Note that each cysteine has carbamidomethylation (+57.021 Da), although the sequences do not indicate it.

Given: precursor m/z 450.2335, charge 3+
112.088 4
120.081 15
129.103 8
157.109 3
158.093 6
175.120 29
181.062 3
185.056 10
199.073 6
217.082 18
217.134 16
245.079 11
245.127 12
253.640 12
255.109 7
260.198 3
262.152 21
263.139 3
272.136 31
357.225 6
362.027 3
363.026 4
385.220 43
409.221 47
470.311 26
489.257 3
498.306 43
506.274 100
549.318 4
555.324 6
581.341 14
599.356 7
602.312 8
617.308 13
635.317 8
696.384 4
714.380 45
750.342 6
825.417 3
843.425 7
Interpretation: RDLLTDEPFSR
Reliability: 99%
Monoisotopic mass: 1347.6783 Da
Intensity explained: 88%
Protein match: RING-type E3 ubiquitin-protein ligase PPIL2 (PPIL2, Q13356)
Position in protein: 142-152
Neutral mass: 1347.679 Da
Ions assigned:
  506.27 y4
  409.22 y3
  714.38 b6
  498.31 b4
  385.22 b3
  272.14 b2
  175.12 y1
  470.31 a4
  262.15 y2
  217.08 internal-TD
  120.08 immonium F
  581.34 b5-H2O
  617.31 y5-H2O
  245.13 y2-NH3
  253.64 y4++
  245.08 internal-DE
  635.32 y5
  599.36 b5
  255.11 b2-NH3
  843.43 b7
  357.23 a3
  158.09 y1-NH3
  750.34 y6
  199.07 internal-TD-H2O
  112.09 immonium R-NH3
  157.11 y1-H2O
  825.42 b7-H2O

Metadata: The sample was taken from Homo sapiens. For these spectra the fragmentation method was HCD.